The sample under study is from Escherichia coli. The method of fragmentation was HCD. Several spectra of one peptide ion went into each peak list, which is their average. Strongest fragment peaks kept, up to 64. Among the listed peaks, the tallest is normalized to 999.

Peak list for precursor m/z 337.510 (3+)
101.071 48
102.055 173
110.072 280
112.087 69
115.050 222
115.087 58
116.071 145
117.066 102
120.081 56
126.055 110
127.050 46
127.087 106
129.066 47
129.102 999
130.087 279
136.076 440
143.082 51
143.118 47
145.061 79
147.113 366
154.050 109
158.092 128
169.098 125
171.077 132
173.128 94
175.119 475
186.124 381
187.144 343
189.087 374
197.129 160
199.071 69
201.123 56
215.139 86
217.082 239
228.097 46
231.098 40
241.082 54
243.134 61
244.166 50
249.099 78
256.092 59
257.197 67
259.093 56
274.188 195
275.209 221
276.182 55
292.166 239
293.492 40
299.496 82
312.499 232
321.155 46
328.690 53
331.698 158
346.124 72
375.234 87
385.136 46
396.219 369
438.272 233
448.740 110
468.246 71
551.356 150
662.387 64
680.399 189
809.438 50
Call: GGSEELYKK (prob. 99%)
Modified residues: none | Calculated monoisotopic mass: 1009.5080 Da | Share of listed intensity explained: 45% | Backbone bonds with an ion: 7 of 8 | Organism: Escherichia coli | Order taken from the database: none
Peak identities: 102.055 -> immonium E | 115.050 -> b2 | 129.102 -> y1-H2O | 130.087 -> y1-NH3 | 136.076 -> immonium Y | 147.113 -> y1 | 257.197 -> y2-H2O | 275.209 -> y2 | 276.182 -> y4++ | 299.496 -> y7+++ | 331.698 -> y5-H2O++ | 346.124 -> int. SEE | 396.219 -> y6-H2O++ | 438.272 -> y3 | 448.740 -> y7++ | 468.246 -> y8-H2O++ | 551.356 -> y4 | 662.387 -> y5-H2O | 680.399 -> y5 | 809.438 -> y6